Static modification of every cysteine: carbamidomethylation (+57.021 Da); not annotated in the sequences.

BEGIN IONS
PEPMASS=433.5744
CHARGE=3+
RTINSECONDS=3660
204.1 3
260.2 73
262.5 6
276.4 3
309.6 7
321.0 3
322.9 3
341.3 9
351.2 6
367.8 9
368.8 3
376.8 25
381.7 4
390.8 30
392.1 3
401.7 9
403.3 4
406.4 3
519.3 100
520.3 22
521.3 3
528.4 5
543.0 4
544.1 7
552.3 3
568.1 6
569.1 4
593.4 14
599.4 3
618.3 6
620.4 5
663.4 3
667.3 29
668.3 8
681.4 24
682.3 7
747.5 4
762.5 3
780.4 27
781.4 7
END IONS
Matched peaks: [(260.2, "y2 +LK"), (519.3, "y4 +QM"), (593.4, "y9^2"), (780.4, "b6"), (390.8, "b6^2"), (599.4, "b5-18")]
Interpretation: IQYLVYQMLK (prob. 85%)
Modified residues: none; Precursor error: -7.0 ppm; Explained intensity: 49%; Bonds covered: 3 of 9; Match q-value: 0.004; Neutral mass: 1297.701 Da; Stretches of unproven order: Q2-Y6, Q7-M8, L9-K10

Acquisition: Enzyme used for proteolysis: trypsin. Run on LTQ Orbitrap Velos, fragmented with CID. MS2 resolution: low (0.5 m/z tolerance).